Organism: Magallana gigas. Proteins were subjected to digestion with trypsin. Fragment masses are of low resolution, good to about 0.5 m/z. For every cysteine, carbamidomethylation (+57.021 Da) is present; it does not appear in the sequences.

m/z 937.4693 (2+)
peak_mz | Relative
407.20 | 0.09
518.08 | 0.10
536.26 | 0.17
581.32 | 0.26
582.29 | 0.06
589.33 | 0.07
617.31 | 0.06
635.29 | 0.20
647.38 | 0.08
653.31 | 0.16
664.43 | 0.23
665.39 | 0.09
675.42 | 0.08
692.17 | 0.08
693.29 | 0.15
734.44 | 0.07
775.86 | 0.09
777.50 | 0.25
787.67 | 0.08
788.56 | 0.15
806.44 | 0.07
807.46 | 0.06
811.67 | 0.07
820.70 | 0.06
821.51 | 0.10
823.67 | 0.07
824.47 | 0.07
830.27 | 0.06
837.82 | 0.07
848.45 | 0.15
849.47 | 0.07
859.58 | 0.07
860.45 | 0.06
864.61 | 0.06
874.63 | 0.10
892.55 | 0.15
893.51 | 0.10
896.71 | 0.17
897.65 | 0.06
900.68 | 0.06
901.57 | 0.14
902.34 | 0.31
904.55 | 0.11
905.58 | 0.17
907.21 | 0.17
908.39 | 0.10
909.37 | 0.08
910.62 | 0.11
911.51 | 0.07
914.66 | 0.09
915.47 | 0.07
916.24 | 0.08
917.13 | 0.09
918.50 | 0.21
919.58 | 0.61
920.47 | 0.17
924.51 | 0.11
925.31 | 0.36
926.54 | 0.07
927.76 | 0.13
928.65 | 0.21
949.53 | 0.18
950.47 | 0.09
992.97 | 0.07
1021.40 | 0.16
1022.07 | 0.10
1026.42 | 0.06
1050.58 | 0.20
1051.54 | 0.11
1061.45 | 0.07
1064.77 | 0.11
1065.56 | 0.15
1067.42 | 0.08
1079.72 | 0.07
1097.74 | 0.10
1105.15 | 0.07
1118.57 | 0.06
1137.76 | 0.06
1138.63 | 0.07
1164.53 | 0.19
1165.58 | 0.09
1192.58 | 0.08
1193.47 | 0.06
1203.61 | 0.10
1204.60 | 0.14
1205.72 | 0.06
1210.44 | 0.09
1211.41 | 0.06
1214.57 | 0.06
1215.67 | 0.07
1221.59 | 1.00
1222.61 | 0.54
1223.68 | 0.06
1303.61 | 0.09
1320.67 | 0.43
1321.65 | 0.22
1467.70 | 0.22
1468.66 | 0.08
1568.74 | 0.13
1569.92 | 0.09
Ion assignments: 536.26 -> y(4) | 664.43 -> y(5) +Q | 777.50 -> y(6) +I | 848.45 -> y(7) +A | 949.53 -> y(8) +T | 1050.58 -> y(9) +T | 1164.53 -> y(10) +N | 1221.59 -> y(11) +G | 1320.67 -> y(12) +V | 734.44 -> y(13)^2 +F | 1568.74 -> y(14) +T | 653.31 -> b(6) | 925.31 -> b(9) +GNT | 1026.42 -> b(10) +T | 1210.44 -> b(12) +AI | 1203.61 -> y(11)-18 | 1204.60 -> y(11)-17 | 635.29 -> b(6)-18 | 806.44 -> b(8)-18 | 1192.58 -> b(12)-18 | 407.20 -> y(3) or b(4) | 1467.70 -> b(14) or y(13) | 928.65 -> p-18^2 | 665.39 -> y(5) 13C | 849.47 -> y(7) 13C | 950.47 -> y(8) 13C | 1051.54 -> y(9) 13C | 1165.58 -> y(10) 13C | 1205.72 -> y(11)-17 13C | 1211.41 -> b(12) 13C | 1222.61 -> y(11) 13C | 1321.65 -> y(12) 13C | 1569.92 -> y(14) 13C
Sequences that fit:
1) M[Oxidation]SATFVGNTTAIQELFK, probability 0.99
Modifications: oxidation on M1 | Elemental formula: C83H132N20O27S | Calculated mass: 1872.9292 Da | Bonds covered: 11 of 16 | Neutral mass: 1872.924 Da | Order taken from the database: M1-A3, E14-K17